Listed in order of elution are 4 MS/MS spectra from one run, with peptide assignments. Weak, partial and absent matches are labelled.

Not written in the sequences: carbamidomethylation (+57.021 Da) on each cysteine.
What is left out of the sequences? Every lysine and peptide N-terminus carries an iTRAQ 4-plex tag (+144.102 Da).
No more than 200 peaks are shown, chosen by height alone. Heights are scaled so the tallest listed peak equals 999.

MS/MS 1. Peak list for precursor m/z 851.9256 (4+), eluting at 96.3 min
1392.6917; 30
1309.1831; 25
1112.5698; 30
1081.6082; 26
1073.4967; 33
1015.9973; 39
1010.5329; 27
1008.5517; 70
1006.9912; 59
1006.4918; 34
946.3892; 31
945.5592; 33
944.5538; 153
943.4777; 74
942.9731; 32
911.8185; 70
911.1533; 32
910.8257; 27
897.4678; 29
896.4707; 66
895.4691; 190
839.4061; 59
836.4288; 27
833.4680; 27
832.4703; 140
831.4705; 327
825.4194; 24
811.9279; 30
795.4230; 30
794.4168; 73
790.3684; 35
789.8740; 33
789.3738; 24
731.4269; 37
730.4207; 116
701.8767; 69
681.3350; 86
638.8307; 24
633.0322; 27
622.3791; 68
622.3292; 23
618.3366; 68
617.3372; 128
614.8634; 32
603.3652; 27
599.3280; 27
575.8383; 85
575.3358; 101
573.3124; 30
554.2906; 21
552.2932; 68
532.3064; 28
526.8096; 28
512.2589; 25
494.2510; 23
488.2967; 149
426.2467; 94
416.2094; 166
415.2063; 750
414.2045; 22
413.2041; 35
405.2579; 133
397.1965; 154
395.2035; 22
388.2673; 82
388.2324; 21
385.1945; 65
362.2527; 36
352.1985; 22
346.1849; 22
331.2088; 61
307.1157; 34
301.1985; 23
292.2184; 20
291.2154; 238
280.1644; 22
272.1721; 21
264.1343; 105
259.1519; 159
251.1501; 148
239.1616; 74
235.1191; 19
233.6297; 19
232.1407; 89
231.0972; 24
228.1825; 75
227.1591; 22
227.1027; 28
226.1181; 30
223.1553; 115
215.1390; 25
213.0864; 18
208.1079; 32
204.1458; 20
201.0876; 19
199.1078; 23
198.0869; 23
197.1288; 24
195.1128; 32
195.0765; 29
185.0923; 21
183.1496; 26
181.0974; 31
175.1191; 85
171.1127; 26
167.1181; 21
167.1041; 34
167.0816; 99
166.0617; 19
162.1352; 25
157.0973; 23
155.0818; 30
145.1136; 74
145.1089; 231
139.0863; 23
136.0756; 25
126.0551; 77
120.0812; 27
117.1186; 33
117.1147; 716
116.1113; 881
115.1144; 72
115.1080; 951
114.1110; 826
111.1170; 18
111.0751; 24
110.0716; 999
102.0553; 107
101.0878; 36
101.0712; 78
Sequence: NSS(ph)PPPSPNKNNNAVDSGIHLTIEM(ox)NK isolated at M+1
Certainty: leaning
Alternative assignments: NSSPPPS(ph)PNKNNNAVDSGIHLTIEM(ox)NK isolated at M+1 (doubtful); NSS(ph)PPPSPNKNNN(deam)AVDSGIHLTIEM(ox)NK (doubtful); NSS(ph)PPPSPNKNN(deam)NAVDSGIHLTIEM(ox)NK (doubtful)
Ion assignments for the first candidate: imm(H) = 110.07; reporter = 115.11; reporter = 116.11; reporter = 114.11; b3-H3PO4 = 415.21; reporter = 117.11; y6-CH4SO = 831.47; y1 = 291.22; cleaved tag = 145.11; y6 = 895.47; b3-H3PO4 M+1 = 416.21; b1 = 259.15; y7-CH4SO = 944.55; y3-CH4SO = 488.30; int IH = 251.15; y6-CH4SO M+1 = 832.47; y2 = 405.26; y4-CH4SO = 617.34; y5-CH4SO = 730.42; int IH-CO = 223.16; imm(E) = 102.06; int PS-H2O = 167.08; y4 = 681.34; y5 = 794.42; reporter = 115.11; y7 = 1008.55; y11 2+ = 701.88; y3 = 552.29; y4-CH4SO M+1 = 618.34; y6 M+1 = 896.47; y17-NH3 2+ = 1006.99; y5-CH4SO M+1 = 731.43; y7-CH4SO M+1 = 945.56; b18 2+ = 1073.50; reporter = 117.12; int PP = 195.11; y5 M+1 = 795.42; y8 2+ = 573.31; y6 M+2 = 897.47; y6-CH4SO M+2 = 833.47; int AV = 171.11; y8-CH4SO = 1081.61; int LT = 215.14; b4-H3PO4 = 512.26; imm(H) M+1 = 111.08; int LT-H2O = 197.13; int PS-CO = 157.10; int HLT = 352.20; b2 = 346.18; int SGIH = 395.20; int PP-CO = 167.12; y2-NH3 = 388.23; int PS = 185.09; y1 M+1 = 292.22

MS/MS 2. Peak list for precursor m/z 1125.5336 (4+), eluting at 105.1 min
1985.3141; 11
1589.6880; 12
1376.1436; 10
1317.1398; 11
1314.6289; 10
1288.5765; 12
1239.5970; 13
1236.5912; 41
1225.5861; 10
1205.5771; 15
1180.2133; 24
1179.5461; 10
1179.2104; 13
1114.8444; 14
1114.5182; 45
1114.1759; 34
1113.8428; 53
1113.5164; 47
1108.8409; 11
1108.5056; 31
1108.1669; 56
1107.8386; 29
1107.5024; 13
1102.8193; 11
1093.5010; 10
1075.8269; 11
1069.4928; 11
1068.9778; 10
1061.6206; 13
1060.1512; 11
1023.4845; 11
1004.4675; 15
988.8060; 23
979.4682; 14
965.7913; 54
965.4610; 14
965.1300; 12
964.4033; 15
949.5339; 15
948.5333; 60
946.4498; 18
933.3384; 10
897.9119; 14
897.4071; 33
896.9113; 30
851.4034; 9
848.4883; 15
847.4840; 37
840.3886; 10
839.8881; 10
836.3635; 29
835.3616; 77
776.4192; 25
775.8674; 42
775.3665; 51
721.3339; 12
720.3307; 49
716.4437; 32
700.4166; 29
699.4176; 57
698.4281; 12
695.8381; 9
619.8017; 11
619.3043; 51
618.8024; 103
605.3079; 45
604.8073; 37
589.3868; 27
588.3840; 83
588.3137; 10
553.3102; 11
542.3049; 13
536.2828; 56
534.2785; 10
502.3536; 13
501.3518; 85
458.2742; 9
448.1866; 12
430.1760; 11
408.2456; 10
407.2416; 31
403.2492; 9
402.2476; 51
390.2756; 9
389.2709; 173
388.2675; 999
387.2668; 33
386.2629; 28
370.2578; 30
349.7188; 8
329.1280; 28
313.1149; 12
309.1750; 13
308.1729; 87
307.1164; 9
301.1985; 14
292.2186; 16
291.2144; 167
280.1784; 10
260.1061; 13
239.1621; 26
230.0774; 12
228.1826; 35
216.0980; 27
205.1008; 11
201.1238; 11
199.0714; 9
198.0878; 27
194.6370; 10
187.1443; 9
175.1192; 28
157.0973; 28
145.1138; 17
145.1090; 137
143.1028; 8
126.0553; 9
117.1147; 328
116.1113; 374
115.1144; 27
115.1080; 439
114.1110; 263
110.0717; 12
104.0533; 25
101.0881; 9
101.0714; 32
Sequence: YVES(ph)DDEKPTDENVNEKAATENSENDITMQSLPK isolated at M+2
Certainty: leaning
Alternative assignments: YVES(ph)DDEKPTDENVNEKAATEN(deam)SENDITMQSLPK isolated at M+1 (doubtful); YVES(ph)DDEKPTDENVNEKAATENSEN(deam)DITMQSLPK isolated at M+1 (doubtful)
Ion assignments for the first candidate: y2 = 388.27; reporter = 115.11; reporter = 116.11; reporter = 117.11; reporter = 114.11; y2 M+1 = 389.27; y1 = 291.21; cleaved tag = 145.11; b8-H3PO4 2+ = 618.80; b1 = 308.17; y3 = 501.35; y4 = 588.38; b6-H3PO4 = 835.36; y7 = 948.53; y5-NH3 = 699.42; b3 = 536.28; int EK = 402.25; b11-H3PO4 2+ = 775.37; b8-H3PO4 2+ M+1 = 619.30; b5-H3PO4 = 720.33; b4-H3PO4 = 605.31; b11-H3PO4 2+ M+1 = 775.87; b8-H3PO4 = 1236.59; y6 = 847.48; b13-H3PO4 2+ M+1 = 897.41; imm(Q) = 101.07; y5 = 716.44; b2 = 407.24; b13-H3PO4 2+ = 896.91; y2-H2O = 370.26; y5-NH3 M+1 = 700.42; b6-H3PO4 M+1 = 836.36; int QS = 216.10; y4 M+1 = 589.39; int QS-H2O = 198.09; reporter = 115.11; imm(M) = 104.05; b14-H3PO4 2+ = 946.45; y1 M+1 = 292.22; b7-H3PO4 = 964.40; y6 M+1 = 848.49; y7 M+1 = 949.53; b13-H3PO4 2+ M+2 = 897.91; y3 M+1 = 502.35; y8 = 1061.62; b18-H3PO4 2+ = 1239.60; b1 M+1 = 309.18; int MQ = 260.11; y5-H2O = 698.43; int TMQS = 448.19; int ND = 230.08; b5-H3PO4 M+1 = 721.33; b8-H3PO4 2+ M+2 = 619.80; int SL = 201.12; b12-H3PO4 2+ = 839.89; b12-H3PO4 2+ M+1 = 840.39; y2 2+ = 194.64; a1 = 280.18; b2 M+1 = 408.25; b6 = 933.34; y2 M+2 = 390.28; int EK M+1 = 403.25; y5-H2O 2+ = 349.72

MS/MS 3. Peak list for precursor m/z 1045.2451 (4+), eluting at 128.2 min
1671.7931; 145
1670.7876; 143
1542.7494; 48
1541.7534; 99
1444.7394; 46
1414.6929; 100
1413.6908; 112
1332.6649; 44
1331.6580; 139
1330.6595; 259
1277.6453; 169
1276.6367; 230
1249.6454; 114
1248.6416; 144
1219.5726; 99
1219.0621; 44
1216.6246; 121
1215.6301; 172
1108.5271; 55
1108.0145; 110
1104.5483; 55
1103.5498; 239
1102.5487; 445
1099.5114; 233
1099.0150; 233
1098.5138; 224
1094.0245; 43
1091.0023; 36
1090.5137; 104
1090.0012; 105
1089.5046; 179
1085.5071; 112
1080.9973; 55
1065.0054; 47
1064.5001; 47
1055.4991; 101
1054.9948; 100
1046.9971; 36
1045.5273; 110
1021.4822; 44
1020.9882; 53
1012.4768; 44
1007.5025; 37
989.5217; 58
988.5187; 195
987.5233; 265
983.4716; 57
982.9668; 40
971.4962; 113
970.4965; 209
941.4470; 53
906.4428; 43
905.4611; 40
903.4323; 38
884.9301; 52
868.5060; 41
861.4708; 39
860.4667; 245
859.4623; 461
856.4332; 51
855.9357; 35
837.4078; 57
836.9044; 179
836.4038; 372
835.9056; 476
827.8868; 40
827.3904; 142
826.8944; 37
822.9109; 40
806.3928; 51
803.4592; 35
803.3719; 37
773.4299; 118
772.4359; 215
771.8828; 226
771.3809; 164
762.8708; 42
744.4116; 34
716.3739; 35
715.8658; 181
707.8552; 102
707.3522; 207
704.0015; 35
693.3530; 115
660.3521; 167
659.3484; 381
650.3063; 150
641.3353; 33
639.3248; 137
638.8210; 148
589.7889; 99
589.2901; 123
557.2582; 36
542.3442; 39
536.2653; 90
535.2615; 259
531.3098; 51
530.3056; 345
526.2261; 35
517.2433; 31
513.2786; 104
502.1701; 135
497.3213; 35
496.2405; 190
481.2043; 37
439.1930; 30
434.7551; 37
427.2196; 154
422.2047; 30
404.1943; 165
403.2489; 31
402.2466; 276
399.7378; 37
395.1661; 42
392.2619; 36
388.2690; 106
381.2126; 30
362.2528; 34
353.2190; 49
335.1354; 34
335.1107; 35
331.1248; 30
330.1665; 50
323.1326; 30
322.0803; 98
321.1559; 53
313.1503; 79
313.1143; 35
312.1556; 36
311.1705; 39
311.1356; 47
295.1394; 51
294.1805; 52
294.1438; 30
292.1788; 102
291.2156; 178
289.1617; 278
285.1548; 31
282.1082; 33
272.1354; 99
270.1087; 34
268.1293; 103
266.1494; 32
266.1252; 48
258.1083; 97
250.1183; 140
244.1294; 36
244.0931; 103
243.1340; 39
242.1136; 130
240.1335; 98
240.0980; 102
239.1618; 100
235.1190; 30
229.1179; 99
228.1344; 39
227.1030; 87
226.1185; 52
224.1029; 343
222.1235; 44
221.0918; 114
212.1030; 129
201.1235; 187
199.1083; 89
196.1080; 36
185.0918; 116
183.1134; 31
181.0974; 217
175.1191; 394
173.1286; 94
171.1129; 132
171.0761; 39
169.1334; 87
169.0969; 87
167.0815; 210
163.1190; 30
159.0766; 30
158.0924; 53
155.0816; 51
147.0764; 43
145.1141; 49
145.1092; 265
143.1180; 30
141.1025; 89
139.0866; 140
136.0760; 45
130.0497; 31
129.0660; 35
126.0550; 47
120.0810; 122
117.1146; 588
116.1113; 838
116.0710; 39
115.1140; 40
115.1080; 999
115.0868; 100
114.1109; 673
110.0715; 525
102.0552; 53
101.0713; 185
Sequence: FQDDRVTNGVHQEPNTGS(ph)SPGSPTLDIDQSIEQLNR isolated at M+2
Certainty: tentative
Alternative assignments: FQDDRVTNGVHQEPNTGSS(ph)PGSPTLDIDQSIEQLNR isolated at M+2 (doubtful); FQDDRVTNGVHQEPNT(ph)GSSPGSPTLDIDQSIEQLNR isolated at M+2 (doubtful)
Ion assignments for the first candidate: reporter = 115.11; reporter = 116.11; reporter = 114.11; reporter = 117.11; imm(H) = 110.07; b13 2+ = 835.91; y7 = 859.46; y9 = 1102.55; y1 = 175.12; y5 = 659.35; b13 2+ M+1 = 836.40; y4 = 530.31; int SPG-H2O = 224.10; y2 = 289.16; y3 = 402.25; y8 = 987.52; cleaved tag = 145.11; y11 = 1330.66; b3 = 535.26; y7 M+1 = 860.47; y9 M+1 = 1103.55; b19-H3PO4 2+ M+1 = 1099.02; b19-H3PO4 2+ M+2 = 1099.51; b10 = 1276.64; b12 2+ M+1 = 771.88; b19-H3PO4 2+ = 1098.51; int PT-H2O = 181.10; y6 = 772.44; int SP-H2O = 167.08; y8-NH3 = 970.50; b11 2+ = 707.35; y8 M+1 = 988.52; int VT = 201.12; imm(Q) = 101.07; b13 2+ M+2 = 836.90; y10 = 1215.63; b10 M+1 = 1277.65; y5 M+1 = 660.35; b12 2+ = 771.38; int PTLD = 427.22; b10 2+ = 638.82; b13 M+1 = 1671.79; a10 = 1248.64; b13 = 1670.79; b13-NH3 2+ = 827.39; y11 M+1 = 1331.66; b10 2+ M+1 = 639.32; int PT-CO = 171.11; int SPG = 242.11; int PN = 212.10; b9 2+ = 589.29; imm(F) = 120.08; y10 M+1 = 1216.62; int SP = 185.09; a10 M+1 = 1249.65; y8-NH3 M+1 = 971.50; y9-NH3 = 1085.51; b11 = 1413.69; y4-NH3 = 513.28; int QD = 244.09; b11 2+ M+1 = 707.86; b1 = 292.18; int QE-H2O = 240.10; b18-H3PO4 2+ M+1 = 1055.50; b11 M+1 = 1414.69; b18-H3PO4 2+ = 1054.99; b22-H3PO4 2+ M+1 = 1219.57; b12 = 1541.75; int LD = 229.12; b9 2+ M+1 = 589.79; y2-NH3 = 272.14; int QE = 258.11; int VT-CO = 173.13; b3 M+1 = 536.27; int PT = 199.11; int EP = 227.10; int PNT = 313.15; y8 M+2 = 989.52; b16-NH3 2+ = 983.47; b13 2+ M+3 = 837.41; y9 M+2 = 1104.55; y1-NH3 = 158.09; b15 2+ = 941.45; imm(E) = 102.06; y16-NH3 2+ = 884.93; int PG = 155.08; int PNT-H2O = 295.14; y15-NH3 2+ = 856.43; y4 M+1 = 531.31; b5 = 806.39; int TLD = 330.17; b12 M+1 = 1542.75; int HQ = 266.13; y11 M+2 = 1332.66; b22-H3PO4 2+ = 1219.06; b12-NH3 2+ = 762.87; int HQE = 395.17; b6 = 905.46; reporter = 115.11; b13-NH3 2+ M+1 = 827.89; b16-H2O 2+ = 982.97; y7 M+2 = 861.47; int LN = 228.13; int IE = 243.13; b13-H2O 2+ = 826.89; int TLD-H2O = 312.16; int DQS-H2O = 313.11; y15-H2O 2+ = 855.94; y5-H2O = 641.34; int VT-H2O = 183.11; y3 M+1 = 403.25; int TG = 159.08; int DQS = 331.12

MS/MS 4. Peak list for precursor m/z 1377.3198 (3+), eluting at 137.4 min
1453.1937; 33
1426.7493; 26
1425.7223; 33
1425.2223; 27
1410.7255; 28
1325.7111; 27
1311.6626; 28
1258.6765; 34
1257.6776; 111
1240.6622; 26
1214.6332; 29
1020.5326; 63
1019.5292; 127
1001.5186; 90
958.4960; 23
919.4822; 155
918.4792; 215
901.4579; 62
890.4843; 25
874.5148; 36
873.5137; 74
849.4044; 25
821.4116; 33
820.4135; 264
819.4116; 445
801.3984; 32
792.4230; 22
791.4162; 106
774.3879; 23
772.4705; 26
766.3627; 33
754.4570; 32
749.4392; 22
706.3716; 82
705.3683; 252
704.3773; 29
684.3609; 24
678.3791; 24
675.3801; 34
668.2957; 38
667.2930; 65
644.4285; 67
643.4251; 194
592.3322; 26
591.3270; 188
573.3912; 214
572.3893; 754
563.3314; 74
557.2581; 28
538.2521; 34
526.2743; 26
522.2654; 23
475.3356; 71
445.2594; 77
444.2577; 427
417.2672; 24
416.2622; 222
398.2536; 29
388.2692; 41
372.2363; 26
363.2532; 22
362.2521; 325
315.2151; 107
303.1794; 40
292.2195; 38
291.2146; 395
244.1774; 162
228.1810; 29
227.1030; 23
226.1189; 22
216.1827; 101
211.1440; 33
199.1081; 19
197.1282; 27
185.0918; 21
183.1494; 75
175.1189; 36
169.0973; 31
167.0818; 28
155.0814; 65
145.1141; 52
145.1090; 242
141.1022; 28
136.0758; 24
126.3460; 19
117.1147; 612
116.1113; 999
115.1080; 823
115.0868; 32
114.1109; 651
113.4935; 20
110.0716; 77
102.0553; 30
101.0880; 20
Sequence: VAEFNNVTPLS(ph)EEEVTSVKDM(ox)S(ph)PSAETEAPLAK isolated at M+2
Certainty: doubtful
Alternative assignments: VAEFNNVTPLSEEEVTS(ph)VKDM(ox)S(ph)PSAETEAPLAK isolated at M+2 (doubtful); VAEFNNVTPLSEEEVT(ph)SVKDM(ox)S(ph)PSAETEAPLAK isolated at M+2 (doubtful); VAEFNNVTPLS(ph)EEEVTS(ph)VKDM(ox)SPSAETEAPLAK isolated at M+2 (doubtful)
Ion assignments for the first candidate: reporter = 116.11; reporter = 115.11; y4 = 572.39; reporter = 114.11; reporter = 117.11; b6 = 819.41; b3 = 444.26; y1 = 291.21; y2 = 362.25; b6 M+1 = 820.41; b5 = 705.37; cleaved tag = 145.11; a3 = 416.26; b7 = 918.48; y4 M+1 = 573.39; y5 = 643.43; b4 = 591.33; b1 = 244.18; b7 M+1 = 919.48; b8 = 1019.53; y11 = 1257.68; b2 = 315.22; a6 = 791.42; a1 = 216.18; b8-H2O = 1001.52; b5 M+1 = 706.37; b3 M+1 = 445.26; int PL-CO = 183.15; y7 = 873.51; a4 = 563.33; y3 = 475.34; y5 M+1 = 644.43; b8 M+1 = 1020.53; b7-NH3 = 901.46; y1 M+1 = 292.22; y7 M+1 = 874.51; y11 M+1 = 1258.68; b6 M+2 = 821.41; int PL = 211.14; y6-H2O = 754.46; b6-H2O = 801.40; int AP = 169.10; imm(E) = 102.06; int AP-CO = 141.10; int PS-H2O = 167.08; y11-NH3 = 1240.66; b4 M+1 = 592.33; y6 = 772.47; a7 = 890.48; a3 M+1 = 417.27; a6 M+1 = 792.42; y2 M+1 = 363.25; int PS = 185.09; int TP = 199.11

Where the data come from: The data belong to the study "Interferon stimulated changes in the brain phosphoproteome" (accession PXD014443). This sample is of Mus musculus origin. Sample conditions: material: primary astrocytes; extract: singly phosphorylated peptides; fraction: 2. Enzymatic digestion was performed using trypsin. Instrument = Q Exactive.